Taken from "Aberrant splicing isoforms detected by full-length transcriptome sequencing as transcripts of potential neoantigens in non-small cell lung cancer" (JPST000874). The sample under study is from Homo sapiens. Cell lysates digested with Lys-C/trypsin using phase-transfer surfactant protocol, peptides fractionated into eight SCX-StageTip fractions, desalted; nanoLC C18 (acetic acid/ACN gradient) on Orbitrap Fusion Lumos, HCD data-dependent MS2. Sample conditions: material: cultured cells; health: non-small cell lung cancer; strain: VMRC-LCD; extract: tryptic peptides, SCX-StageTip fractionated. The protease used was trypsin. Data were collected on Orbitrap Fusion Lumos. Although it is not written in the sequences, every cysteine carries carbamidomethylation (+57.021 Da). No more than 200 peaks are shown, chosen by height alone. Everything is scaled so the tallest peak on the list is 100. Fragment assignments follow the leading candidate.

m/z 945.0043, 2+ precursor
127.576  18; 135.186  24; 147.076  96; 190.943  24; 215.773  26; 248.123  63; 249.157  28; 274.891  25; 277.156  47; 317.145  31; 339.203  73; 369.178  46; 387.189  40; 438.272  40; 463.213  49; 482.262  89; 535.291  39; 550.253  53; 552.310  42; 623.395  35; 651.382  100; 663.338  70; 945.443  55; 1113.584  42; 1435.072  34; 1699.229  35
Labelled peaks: y1 = 147.076, y2 = 248.123, a2 = 249.157, b2 = 277.156, y3-H2O = 317.145, int PVAA = 339.203, int SVEA = 387.189, int PVAAV = 438.272, y4 = 463.213, int PVAAVN = 552.310, b6 = 663.338, y11 = 1113.584
Putative peptide: IYSVEALPVAAVNVQSTQ [0.90]
PTMs: none
Molecular formula: C84H137N21O28
Monoisotopic mass: 1887.9942 Da
Share of listed intensity explained: 51%
Backbone bonds with an ion: 6 of 17
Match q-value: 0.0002
Residues whose order the peaks leave open: I1-Y2, S3-A6, P8-V14, Q15-S16